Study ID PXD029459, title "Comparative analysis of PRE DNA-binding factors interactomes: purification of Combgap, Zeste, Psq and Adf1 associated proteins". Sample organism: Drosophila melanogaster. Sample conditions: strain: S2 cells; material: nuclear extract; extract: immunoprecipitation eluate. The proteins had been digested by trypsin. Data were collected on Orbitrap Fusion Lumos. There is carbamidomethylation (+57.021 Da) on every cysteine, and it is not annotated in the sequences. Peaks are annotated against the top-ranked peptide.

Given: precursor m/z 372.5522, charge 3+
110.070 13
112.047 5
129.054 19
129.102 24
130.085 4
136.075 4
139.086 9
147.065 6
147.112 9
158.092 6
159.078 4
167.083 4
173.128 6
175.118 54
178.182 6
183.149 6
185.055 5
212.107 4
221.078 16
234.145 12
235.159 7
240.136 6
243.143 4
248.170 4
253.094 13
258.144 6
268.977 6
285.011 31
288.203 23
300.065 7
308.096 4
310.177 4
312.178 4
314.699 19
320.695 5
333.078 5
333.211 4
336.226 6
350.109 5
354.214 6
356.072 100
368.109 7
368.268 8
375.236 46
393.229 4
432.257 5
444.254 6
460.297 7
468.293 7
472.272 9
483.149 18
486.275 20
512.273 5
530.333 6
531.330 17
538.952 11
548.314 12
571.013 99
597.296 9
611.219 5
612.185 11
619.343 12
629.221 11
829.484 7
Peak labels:
mz,ion
147.112,y1 +K
234.145,y2 +S
333.211,y3 +V
548.314,y5 +SQ
619.343,y6 +A
310.177,y6++
829.484,y8 +PI
159.078,b2 +TG
129.102,y1-H2O
130.085,y1-NH3
444.254,y4-NH3
Call: TGKPIASQVSK
Confidence: probable
Modifications: none; Elemental formula: C48H86N14O16; Calculated monoisotopic mass: 1114.6346 Da; Error: +0.1 ppm; Explained intensity: 12%; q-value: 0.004; Order taken from the database: T1-G2, P4-I5, S7-Q8